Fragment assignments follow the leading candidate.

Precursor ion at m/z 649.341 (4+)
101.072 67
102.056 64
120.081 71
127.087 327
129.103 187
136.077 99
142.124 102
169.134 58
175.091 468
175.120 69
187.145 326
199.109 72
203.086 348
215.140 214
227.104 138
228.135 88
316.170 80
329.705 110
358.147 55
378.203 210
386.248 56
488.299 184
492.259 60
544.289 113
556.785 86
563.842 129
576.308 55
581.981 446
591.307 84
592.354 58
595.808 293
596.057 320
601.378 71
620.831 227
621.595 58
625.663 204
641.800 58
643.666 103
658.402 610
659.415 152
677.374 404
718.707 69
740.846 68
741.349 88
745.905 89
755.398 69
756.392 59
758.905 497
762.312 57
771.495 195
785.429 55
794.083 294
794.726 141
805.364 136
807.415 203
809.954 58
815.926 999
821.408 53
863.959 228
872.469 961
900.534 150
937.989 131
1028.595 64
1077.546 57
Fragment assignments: [(488.299, "y4"), (601.378, "y5 +I"), (658.402, "y6 +G"), (329.705, "y6^2+"), (771.495, "y7 +I"), (386.248, "y7^2+"), (900.534, "y8 +E"), (1028.595, "y9 +Q"), (745.905, "y13^2+"), (809.954, "y14^2+ +K"), (1077.546, "y18^2+"), (718.707, "y18^3+"), (794.083, "y20^3+ +PE"), (595.808, "y20^4+"), (215.140, "b2 +LT"), (129.103, "y1-18"), (187.145, "a2"), (358.147, "int PEM"), (762.312, "int PEMEQF"), (101.072, "Imm-Q"), (102.056, "Imm-E"), (120.081, "Imm-F"), (136.077, "Imm-Y"), (596.057, "y20^4+ isotope")]
ID: LTPEMEQFKYEVAQEIGIANRK (prob. 90%)
Modifications: none
Chemical formula: C115H184N30O36S
Calculated monoisotopic mass: 2593.3210 Da
Explained intensity: 32%
Bonds covered: 10 of 21
Source protein: Small acid-soluble spore protein, alpha/beta-type, conserved site (DEACI_0850, A0A8S0X0S5)
Residues: 11-32
Measured neutral mass: 2593.335 Da
Stretches of unproven order: L1-T2, P3-E4, M5-F8, Y10-A13, A19-K22

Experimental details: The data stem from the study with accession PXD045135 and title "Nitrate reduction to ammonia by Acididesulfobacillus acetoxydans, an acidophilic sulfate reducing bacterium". The material is from Acididesulfobacillus acetoxydans. Recorded for this sample: strain: DSM 29876; material: cells; medium: anoxic basal medium with glycerol and yeast extract; time: mid-exponential phase; treatment: sulfate as electron acceptor (20 mM sulfate). The proteins had been digested by trypsin. Precursors were fragmented using HCD; instrument: Orbitrap Exploris 480.